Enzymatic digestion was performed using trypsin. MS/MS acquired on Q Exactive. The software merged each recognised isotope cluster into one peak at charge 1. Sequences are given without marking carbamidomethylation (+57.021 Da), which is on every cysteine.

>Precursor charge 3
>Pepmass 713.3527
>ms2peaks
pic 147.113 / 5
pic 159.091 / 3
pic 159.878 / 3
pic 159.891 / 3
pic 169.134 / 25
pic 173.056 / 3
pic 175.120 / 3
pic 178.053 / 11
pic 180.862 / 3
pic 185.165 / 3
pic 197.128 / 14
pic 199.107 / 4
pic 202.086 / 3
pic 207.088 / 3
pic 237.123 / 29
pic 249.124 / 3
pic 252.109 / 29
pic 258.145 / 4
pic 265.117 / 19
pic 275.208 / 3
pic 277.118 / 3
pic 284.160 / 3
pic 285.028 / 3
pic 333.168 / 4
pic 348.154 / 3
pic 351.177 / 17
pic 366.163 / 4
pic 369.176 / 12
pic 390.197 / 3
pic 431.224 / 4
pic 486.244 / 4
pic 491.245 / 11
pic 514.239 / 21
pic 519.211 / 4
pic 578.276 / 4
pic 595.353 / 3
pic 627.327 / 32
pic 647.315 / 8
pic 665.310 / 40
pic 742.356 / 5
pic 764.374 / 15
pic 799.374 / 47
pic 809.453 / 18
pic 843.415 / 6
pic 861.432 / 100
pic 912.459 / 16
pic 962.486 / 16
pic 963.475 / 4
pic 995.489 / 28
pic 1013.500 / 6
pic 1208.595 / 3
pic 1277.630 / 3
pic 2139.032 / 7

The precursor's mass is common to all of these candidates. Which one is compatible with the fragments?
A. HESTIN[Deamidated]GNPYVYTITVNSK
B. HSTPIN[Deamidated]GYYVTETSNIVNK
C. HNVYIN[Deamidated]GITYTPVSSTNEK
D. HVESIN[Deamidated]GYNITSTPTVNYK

Answer: C

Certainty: secure
Assignments: y1 = 147.113 | y3 = 390.197 | y4 = 491.245 | y5 = 578.276 | y6 = 665.310 | y7 = 764.374 | y8 = 861.432 | y8^2 = 431.224 | y9 = 962.486 | b2 = 252.109 | b3 = 351.177 | b4 = 514.239 | b5 = 627.327 | b6 = 742.356 | b7 = 799.374 | b8 = 912.459 | b9 = 1013.500 | b11 = 1277.630 | y2-H2O = 258.145 | y4-H2O^2 = 237.123 | y8-H2O = 843.415 | y11-H2O = 1208.595 | b3-H2O = 333.168 | b9-H2O = 995.489 | a4 = 486.244 | internal PV-CO = 169.134 | internal N[Deamidated]G = 173.056 | internal PV = 197.128 | internal TP = 199.107 | internal TY = 265.117 | internal PVS = 284.160 | internal TYT-H2O = 348.154 | internal TYT = 366.163